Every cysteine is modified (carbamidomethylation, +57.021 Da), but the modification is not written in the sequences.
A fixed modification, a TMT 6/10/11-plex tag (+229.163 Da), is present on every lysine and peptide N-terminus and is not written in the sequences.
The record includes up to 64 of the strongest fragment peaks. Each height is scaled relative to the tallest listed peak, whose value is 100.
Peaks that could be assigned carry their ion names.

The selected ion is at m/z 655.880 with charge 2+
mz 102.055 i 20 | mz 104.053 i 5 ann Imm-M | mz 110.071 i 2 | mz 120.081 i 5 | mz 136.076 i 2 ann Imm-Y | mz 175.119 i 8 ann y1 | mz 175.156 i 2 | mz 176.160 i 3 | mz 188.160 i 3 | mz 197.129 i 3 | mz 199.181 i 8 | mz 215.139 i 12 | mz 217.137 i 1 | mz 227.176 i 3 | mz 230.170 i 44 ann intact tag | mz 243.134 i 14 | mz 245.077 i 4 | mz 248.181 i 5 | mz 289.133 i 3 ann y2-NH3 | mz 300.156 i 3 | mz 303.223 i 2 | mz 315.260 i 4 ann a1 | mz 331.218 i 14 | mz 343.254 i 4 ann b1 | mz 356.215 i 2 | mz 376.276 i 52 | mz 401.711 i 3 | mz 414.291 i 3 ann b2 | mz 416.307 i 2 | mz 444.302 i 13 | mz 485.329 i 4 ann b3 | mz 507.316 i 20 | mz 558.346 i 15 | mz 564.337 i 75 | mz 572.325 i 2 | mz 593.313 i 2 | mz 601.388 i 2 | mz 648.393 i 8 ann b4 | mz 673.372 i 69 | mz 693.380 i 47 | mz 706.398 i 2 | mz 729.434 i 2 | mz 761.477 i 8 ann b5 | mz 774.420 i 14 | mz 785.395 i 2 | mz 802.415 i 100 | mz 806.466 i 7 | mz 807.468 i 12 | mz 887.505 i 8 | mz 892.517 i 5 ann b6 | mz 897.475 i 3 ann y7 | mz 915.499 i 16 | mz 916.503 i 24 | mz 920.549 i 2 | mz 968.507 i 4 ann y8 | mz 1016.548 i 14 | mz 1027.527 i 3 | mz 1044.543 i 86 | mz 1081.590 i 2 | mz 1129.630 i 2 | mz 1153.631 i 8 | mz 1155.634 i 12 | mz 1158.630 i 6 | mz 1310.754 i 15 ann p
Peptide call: LAAYLMLMR (0.90)
Mods: only the fixed ones
Molecular formula: C57[13C]4H104N13[15N]O13S2
Theoretical neutral mass: 1309.7453 Da
Backbone bonds with an ion: 7 of 8
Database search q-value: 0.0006
Taxon: Homo sapiens
Neutral mass: 1309.745 Da
Order not shown by the fragments: L7-M8

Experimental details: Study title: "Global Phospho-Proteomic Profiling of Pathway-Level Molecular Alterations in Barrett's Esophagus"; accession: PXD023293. Organism: Homo sapiens. Protease: trypsin. Instrument: Q Exactive HF-X. These are deconvoluted peaks, so an ion of higher charge, the precursor included, can appear at its 1+ m/z.